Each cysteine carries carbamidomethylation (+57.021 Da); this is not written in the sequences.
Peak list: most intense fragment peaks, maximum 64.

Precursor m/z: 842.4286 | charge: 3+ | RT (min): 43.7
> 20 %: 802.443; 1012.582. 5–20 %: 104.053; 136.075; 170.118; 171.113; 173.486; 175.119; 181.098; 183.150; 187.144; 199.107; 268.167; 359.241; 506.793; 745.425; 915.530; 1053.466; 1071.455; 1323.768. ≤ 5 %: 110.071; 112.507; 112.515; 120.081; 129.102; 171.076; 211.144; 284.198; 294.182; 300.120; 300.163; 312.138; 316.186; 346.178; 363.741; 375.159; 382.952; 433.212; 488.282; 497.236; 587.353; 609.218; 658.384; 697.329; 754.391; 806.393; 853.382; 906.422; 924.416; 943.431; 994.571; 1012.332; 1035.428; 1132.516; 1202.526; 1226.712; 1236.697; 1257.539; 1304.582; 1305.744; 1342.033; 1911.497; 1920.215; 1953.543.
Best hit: YSMK[+86.0368]TSSAEMPTIPLGSAVEAIR (confidence 85%) / anything else (confidence 15%)
Calculated mass: 2524.2553 Da
Mass error: +3.4 ppm
Intensity explained: 76%
Backbone bonds with an ion: 13 of 22
From protein: MICOS complex subunit Mic60 (Immt, Q8CAQ8)
Location: 577-599
Species: Mus musculus
Order not shown by the fragments: Y1-T5, S6-E9, T12-I13, A21-I22
Ions assigned:
imm. M 104.053
imm. Y 136.075
internal LG 171.113
y(1) 175.119
internal PT-H2O 181.098
internal IP-CO 183.150
internal PT 199.107
internal IP 211.144
internal PLG 268.167
y(5)++ 294.182
internal K[+86.0368]T 316.186
internal MK[+86.0368] 346.178
y(3) 359.241
internal SMK[+86.0368] 433.212
y(4) 488.282
y(10)++ 506.793
y(5) 587.353
y(6) 658.384
b(5) 697.329
y(7) 745.425
y(8) 802.443
b(7)-H2O 853.382
y(9) 915.530
b(8)-H2O 924.416
y(10)-H2O 994.571
y(10) 1012.582
b(9)-H2O 1053.466
b(9) 1071.455
b(10) 1202.526
y(12) 1226.712
y(13)-H2O 1305.744
y(13) 1323.768

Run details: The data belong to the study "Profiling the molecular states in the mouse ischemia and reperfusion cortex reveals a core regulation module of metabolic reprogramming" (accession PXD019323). Source species: Mus musculus. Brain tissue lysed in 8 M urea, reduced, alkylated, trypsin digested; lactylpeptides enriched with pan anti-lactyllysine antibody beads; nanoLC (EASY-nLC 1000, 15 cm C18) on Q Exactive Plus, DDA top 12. Digest: trypsin. The peptide ions were fragmented by HCD; the mass spectrometer was Q Exactive Plus.